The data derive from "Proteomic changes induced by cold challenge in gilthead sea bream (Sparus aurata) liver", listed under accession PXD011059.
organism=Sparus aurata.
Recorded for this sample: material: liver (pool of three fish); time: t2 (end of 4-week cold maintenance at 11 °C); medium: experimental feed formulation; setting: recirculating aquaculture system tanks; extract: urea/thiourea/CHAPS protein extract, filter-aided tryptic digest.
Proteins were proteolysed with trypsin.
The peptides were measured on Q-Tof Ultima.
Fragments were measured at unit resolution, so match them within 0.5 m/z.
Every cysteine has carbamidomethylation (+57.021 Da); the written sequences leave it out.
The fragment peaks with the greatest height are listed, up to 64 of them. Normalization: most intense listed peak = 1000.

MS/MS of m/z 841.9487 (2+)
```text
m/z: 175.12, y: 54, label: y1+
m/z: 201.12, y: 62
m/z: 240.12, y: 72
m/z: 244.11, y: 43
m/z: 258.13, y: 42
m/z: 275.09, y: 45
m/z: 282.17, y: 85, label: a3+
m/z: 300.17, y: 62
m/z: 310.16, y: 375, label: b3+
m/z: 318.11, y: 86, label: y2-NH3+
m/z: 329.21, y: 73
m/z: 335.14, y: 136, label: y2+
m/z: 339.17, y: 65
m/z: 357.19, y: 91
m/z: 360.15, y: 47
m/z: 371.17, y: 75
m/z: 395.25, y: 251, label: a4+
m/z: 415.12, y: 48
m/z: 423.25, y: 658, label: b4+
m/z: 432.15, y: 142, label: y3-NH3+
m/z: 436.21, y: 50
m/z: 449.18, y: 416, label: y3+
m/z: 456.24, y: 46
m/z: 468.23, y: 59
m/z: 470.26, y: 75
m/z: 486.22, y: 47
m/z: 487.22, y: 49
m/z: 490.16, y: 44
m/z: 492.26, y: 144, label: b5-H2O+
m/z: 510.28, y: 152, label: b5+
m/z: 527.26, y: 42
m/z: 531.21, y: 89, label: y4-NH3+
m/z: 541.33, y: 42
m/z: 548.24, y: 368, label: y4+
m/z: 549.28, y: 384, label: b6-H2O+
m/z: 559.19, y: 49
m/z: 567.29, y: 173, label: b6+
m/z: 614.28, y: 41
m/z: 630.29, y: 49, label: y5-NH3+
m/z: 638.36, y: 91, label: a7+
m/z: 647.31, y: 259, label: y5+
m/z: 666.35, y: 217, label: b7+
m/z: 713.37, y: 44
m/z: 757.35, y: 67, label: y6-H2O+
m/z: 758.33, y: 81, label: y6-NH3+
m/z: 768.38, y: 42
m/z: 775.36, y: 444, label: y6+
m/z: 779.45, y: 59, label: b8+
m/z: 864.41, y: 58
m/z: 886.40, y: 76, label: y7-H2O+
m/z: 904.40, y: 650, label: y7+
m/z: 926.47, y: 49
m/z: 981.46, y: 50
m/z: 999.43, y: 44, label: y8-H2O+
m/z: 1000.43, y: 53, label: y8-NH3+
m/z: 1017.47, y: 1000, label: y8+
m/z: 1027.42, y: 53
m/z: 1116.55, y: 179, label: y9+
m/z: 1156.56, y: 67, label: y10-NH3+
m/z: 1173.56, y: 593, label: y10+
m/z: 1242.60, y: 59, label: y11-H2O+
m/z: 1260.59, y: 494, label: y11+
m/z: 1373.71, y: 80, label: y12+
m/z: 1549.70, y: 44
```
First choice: [Gln->pyro-Glu]-QVVLSGVLEQVVNCR
Estimated probability: 99%
Alternative assignments: nothing close
Calculated monoisotopic mass: 1681.8821 Da | Error: +0.4 ppm | Matched intensity: 83% | Bond coverage: 12 of 14 | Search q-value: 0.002 | Organism: Sparus aurata | Observed mass: 1681.883 Da | Residues the ladder does not order: Q1-V3